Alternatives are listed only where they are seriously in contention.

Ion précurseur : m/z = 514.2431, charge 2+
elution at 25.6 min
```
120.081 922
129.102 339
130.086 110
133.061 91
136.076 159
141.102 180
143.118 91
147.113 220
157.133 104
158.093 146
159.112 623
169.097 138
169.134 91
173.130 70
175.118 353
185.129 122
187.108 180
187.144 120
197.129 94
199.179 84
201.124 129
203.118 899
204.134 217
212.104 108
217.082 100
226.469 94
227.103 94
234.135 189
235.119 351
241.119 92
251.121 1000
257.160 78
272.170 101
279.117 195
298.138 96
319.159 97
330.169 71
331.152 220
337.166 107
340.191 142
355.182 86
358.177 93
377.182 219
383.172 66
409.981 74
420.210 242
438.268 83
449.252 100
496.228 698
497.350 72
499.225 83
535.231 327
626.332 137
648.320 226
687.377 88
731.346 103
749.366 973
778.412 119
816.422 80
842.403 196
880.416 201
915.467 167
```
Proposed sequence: FMTLDTDGK
Probability correct: 99%
Runners-up: nothing close
Modified residues: none; Molecular formula: C44H70N10O16S; Monoisotopic mass: 1026.4692 Da; Precursor mass error: +2.4 ppm; Matched intensity: 40%; Cleavages seen: 8 of 8; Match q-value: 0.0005; Residues whose order the peaks leave open: none
Labelled peaks:
251.121	a2
749.366	y7
120.081	imm(F)
129.102	y1-H2O
535.231	y5
420.210	y4
648.320	y6
147.113	y1
204.134	y2
880.416	y8
279.117	b2
187.108	y2-NH3
130.086	y1-NH3
319.159	y3

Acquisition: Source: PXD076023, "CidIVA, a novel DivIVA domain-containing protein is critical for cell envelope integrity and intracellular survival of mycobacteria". Conditions of this sample: organism: Mycobacterium smegmatis; material: cell lysate immunoprecipitate; treatment: anti-FLAG pull-down; time: 12 h growth. The peptides come from proteins digested with trypsin. Fragmentation by HCD; spectra measured on orbitrap.